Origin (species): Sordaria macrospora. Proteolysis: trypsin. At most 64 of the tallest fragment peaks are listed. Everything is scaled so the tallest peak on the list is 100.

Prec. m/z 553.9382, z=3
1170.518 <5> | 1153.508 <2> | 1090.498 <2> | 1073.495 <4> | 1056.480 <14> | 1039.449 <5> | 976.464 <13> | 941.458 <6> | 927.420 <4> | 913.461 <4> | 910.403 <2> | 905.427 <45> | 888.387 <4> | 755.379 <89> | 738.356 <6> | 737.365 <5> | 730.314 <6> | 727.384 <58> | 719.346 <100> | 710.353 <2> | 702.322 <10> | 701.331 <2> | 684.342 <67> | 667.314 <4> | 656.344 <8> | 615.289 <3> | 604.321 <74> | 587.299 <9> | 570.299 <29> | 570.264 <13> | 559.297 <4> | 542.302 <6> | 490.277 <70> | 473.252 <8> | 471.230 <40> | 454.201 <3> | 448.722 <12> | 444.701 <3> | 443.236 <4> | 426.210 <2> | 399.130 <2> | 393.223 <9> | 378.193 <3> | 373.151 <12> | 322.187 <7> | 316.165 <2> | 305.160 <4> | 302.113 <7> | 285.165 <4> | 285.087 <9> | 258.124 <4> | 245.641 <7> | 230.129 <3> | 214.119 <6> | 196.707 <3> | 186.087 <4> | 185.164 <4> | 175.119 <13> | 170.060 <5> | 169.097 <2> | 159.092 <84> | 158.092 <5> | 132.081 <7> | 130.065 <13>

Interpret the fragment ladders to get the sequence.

For the precursor at m/z 553.9382 in charge state 3+, the neutral mass is 1658.793 Da.

y-ion series, C-terminus onward, starting at 19.018 (water plus a proton):
y1 175.119: +156.101 = R
y2 322.187: +147.068 = F
y3 393.223: +71.036 = A
y4 490.277: +97.054 = P
y5 604.321: +114.044 = N
y6 719.346: +115.025 = D
y7 905.427: +186.081 = W
y8 976.464: +71.037 = A
y9 1090.498: +114.034 = N
Whole peptide (MH+) minus the last y ion: 569.30 = a gap of unknown composition

b series (read from the N-terminus; start 1.007, a proton):
b2 285.165: +284.158 = perhaps Q + R (order unknown)
b(n) 471.230: +186.065 = perhaps W, or A + D, or E + G (order unknown)
b(n) 570.299: +99.069 = V
b(n) 684.342: +114.043 = N
b(n) 755.379: +71.037 = A
b(n) 941.458: +186.079 = W
b(n) 1056.480: +115.022 = D
b(n) 1170.518: +114.038 = N

Sequence with mass gaps: [gap 284.158][gap 186.065]VNAWDNPAFR.

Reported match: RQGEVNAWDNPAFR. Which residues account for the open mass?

284.158 Da is RQ, whose residues add up to 284.160.
186.065 Da is GE, whose residues add up to 186.064.
Calculated mass 1658.791 Da; observed 1658.793 Da.

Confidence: 99%
Labelled peaks: 158.09 -> y1-NH3, 159.09 -> imm(W), 169.10 -> int. PA, 175.12 -> y1, 186.09 -> int. QG, 214.12 -> int. VN, 230.13 -> int. AW-CO, 245.64 -> y4²⁺, 258.12 -> int. AW, 285.17 -> b2, 302.11 -> int. WD, 305.16 -> y2-NH3, 316.17 -> int. PAF, 322.19 -> y2, 373.15 -> int. AWD, 378.19 -> b7²⁺, 393.22 -> y3, 443.24 -> a4, 444.70 -> y7-NH3²⁺, 454.20 -> b4-NH3, 471.23 -> b4, 473.25 -> y4-NH3, 490.28 -> y4, 542.30 -> a5, 570.30 -> b5, 587.30 -> y5-NH3, 604.32 -> y5, 656.34 -> a6, 667.31 -> b6-NH3, 684.34 -> b6, 701.33 -> y6-H2O, 702.32 -> y6-NH3, 719.35 -> y6, 727.38 -> a7, 737.37 -> b7-H2O, 738.36 -> b7-NH3, 755.38 -> b7, 905.43 -> y7, 913.46 -> a8, 941.46 -> b8, 976.46 -> y8, 1039.45 -> b9-NH3, 1056.48 -> b9, 1090.50 -> y9, 1153.51 -> b10-NH3, 1170.52 -> b10